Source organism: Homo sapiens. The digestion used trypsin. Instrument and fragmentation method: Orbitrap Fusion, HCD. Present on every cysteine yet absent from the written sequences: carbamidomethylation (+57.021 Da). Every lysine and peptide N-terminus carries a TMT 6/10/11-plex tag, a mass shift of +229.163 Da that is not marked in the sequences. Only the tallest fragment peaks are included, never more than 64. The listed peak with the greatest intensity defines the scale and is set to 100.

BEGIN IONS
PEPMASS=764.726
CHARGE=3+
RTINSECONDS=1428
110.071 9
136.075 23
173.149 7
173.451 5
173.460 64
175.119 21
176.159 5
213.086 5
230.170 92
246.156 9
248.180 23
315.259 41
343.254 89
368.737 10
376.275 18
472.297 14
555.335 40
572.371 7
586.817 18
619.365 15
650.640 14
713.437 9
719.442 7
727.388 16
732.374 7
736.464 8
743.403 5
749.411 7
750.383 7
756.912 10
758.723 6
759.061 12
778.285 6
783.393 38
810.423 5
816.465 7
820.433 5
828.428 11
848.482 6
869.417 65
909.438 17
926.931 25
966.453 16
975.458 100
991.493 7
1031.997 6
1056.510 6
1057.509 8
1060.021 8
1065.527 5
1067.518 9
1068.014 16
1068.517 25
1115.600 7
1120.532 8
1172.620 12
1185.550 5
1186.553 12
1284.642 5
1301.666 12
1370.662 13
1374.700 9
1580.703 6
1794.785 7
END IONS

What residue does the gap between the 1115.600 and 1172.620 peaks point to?
Observed difference: 57.020. Matching residue: glycine (G). Residue mass: 57.021.

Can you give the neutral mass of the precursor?
First m/z − 1.00728, then × 3: 2291.156 Da.

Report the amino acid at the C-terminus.
Arginine (R).

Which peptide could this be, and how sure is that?
- LPN(+0.98)GDTYEGSYEFGKR: near certain, 99%

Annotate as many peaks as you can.
y1 +R: 175.119
y4 +FGK: 736.464
y4 2+: 368.737
y7 +SYE: 1115.600
y8 +G: 1172.620
y8 2+: 586.817
y9 +E: 1301.666
y11 2+ +TY: 783.393
y13 2+ +GD: 869.417
y14 2+ +N(+0.98): 926.931
y15 2+ +P: 975.458
y15 3+: 650.640
b1 +L: 343.254
b3 +PN(+0.98): 555.335
b5 +GD: 727.388
b6 +T: 828.428
b7 +Y: 991.493
b8 +E: 1120.532
y3-NH3: 572.371
y4-NH3: 719.442
y5-NH3: 848.482
y9-NH3: 1284.642
y15-H2O 2+: 966.453
b6-H2O: 810.423
a1: 315.259
prec-H2O 3+: 758.723
internal PN(+0.98): 213.086
Y immonium: 136.075
intact tag: 230.170
prec-H2O 3+ iso1: 759.061